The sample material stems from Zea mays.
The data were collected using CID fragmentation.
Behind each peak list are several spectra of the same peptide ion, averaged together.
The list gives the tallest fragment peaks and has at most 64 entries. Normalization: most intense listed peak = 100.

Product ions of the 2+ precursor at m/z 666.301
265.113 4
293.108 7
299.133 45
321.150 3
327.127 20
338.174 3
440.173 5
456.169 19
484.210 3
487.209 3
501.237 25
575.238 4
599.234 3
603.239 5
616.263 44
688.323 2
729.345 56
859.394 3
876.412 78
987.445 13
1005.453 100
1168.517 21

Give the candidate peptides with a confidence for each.
YYEFLDYYR
Chance of being right: 99%

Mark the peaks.
1005.45 (y7), 876.41 (y6), 729.35 (y5), 299.13 (a2), 616.26 (y4), 501.24 (y3), 1168.52 (y8), 327.13 (b2), 456.17 (b3), 987.45 (y7-H2O), 293.11 (YE internal), 603.24 (b4), 440.17 (YEF internal), 265.11 (YE-CO internal), 575.24 (a4), 484.21 (y3-NH3), 338.17 (y2), 599.23 (y4-NH3), 859.39 (y6-NH3), 321.15 (y2-NH3)

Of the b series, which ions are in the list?
b2, b3 and b4.

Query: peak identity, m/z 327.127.
For m/z 327.127, the assignment is b2: the first 2 residues (YY), charge 1+.